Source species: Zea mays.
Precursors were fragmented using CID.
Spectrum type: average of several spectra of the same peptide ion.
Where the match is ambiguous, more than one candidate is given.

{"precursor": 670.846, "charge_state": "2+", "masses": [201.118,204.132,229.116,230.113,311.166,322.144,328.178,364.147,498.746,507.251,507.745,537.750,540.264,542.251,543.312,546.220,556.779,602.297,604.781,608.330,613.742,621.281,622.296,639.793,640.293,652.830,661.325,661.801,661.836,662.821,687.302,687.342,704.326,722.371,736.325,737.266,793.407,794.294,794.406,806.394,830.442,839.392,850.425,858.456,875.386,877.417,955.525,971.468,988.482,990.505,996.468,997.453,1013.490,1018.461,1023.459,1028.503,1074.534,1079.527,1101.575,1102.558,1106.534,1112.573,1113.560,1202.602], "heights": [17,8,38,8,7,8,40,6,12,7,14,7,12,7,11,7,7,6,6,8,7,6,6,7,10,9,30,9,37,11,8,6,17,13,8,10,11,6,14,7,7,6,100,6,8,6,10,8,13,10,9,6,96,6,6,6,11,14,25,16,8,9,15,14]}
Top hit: DLVYGANNYAIK, very high
Molecular formula: C61H93N15O19 | Cleavages seen: 6 of 11 | Order not shown by the fragments: D1-L2, N8-K12
Ions assigned:
201.118: a2
229.116: b2
328.178: b3
507.251: y9^2
556.779: y10^2
608.330: y5
661.836: parent-H2O^2
722.371: y6
793.407: y7
850.425: y8
996.468: y9-NH3
1013.490: y9
1112.573: y10